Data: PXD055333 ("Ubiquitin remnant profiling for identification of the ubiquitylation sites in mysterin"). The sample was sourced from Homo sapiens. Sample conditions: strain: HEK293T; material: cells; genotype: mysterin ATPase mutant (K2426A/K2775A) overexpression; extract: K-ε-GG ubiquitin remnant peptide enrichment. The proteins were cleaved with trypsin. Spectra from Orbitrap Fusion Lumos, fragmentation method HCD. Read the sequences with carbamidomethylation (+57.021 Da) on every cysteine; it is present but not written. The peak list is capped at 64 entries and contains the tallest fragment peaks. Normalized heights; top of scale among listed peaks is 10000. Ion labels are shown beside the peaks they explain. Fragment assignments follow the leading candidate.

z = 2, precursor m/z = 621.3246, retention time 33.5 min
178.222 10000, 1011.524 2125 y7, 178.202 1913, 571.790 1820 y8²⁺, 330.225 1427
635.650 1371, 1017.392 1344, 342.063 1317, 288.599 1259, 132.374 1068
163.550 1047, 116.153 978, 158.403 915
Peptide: VMDQHK(+114.04)LTR [0.90]
PTMs: a diglycine remnant of ubiquitin on K6
Molecular formula: C51H88N18O16S
Theoretical neutral mass: 1240.6346 Da
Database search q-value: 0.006
Organism: Homo sapiens